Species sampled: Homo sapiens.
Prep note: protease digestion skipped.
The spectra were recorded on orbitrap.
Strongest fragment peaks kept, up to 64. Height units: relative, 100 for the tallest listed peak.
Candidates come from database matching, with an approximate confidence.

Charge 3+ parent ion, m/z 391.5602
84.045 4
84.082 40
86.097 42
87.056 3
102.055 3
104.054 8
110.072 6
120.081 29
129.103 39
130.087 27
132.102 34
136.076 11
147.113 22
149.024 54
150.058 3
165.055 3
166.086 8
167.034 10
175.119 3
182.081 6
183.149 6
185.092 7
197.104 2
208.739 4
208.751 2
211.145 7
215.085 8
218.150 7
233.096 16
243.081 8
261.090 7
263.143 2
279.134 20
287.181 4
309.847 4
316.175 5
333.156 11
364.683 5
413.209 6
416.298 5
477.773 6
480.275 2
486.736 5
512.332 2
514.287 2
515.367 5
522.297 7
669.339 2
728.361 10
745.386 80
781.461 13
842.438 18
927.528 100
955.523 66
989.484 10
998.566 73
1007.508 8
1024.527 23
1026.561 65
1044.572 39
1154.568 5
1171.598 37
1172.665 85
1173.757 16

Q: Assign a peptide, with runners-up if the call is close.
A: GRNFRNPLAK
Chance of being right: 0.99

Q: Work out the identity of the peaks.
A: a8 at 927.53, parent at 1172.67, b6 at 745.39, a9 at 998.57, b8 at 955.52, b9 at 1026.56, Imm-L/I at 86.10, Imm-K-NH3 at 84.08, y1-H2O at 129.10, Imm-F at 120.08, y1-NH3 at 130.09, y1 at 147.11, b7 at 842.44, b6-NH3 at 728.36, y2 at 218.15, b7-NH3++ at 413.21, b5++ at 316.18, b6-NH3++ at 364.68, Imm-N at 87.06, b2-NH3 at 197.10, y8++ at 480.28

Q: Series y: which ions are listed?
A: y1, y2 and y8.

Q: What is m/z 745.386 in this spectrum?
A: The ion b6 accounts for m/z 745.386: the first 6 residues (GRNFRN), charge 1+.